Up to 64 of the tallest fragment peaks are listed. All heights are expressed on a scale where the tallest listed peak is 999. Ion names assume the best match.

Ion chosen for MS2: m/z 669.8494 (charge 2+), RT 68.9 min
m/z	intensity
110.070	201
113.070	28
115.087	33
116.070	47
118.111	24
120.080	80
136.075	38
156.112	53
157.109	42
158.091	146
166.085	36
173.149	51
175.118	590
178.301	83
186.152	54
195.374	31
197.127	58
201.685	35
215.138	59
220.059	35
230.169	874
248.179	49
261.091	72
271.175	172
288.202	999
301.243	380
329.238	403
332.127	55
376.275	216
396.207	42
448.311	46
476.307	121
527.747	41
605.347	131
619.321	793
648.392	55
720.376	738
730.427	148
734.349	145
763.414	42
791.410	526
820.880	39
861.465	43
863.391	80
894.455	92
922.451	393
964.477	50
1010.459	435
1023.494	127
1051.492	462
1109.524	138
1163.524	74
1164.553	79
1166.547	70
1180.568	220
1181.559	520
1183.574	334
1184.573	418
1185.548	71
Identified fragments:
120.08,imm. F
157.11,y1-H2O+
158.09,y1-NH3+
175.12,y1+
230.17,whole tag
261.09,ME internal
271.18,y2-NH3+
288.20,y2+
301.24,a1+
329.24,b1+
332.13,AME internal
448.31,a2+
476.31,b2+
605.35,b3+
619.32,y5+
720.38,b4+
734.35,y6+
763.41,a5+
791.41,b5+
863.39,y7+
894.46,a6+
922.45,b6+
1010.46,y8+
1023.49,a7+
1051.49,b7+
Assignment: [TMT6plex]-VFEDAMEIR
Confidence: 0.99
Modifications: a TMT 6/10/11-plex tag on the N-terminus; Calculated monoisotopic mass: 1337.6852 Da; Matched intensity: 70%; Bonds covered: 8 of 8; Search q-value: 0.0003; Protein match: Nucleolin (Ncl, P09405); Protein's organism: Mus musculus; Stretches of unproven order: none

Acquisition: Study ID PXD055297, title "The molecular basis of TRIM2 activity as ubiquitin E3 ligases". The study's record names Homo sapiens and Mus musculus. Lysis, reduction/alkylation, SP3 trypsin digestion, TMT isobaric labelling, pooling, offline high pH reversed-phase fractionation; nanoLC C18 with DDA on Orbitrap Fusion Lumos, positive mode. Sample details: method: TMT isobaric labelling, high pH reversed-phase fractionation, nanoLC-MS/MS DDA; fraction: fraction 10. Digestion of the proteins employed trypsin. MS/MS fragmentation: HCD.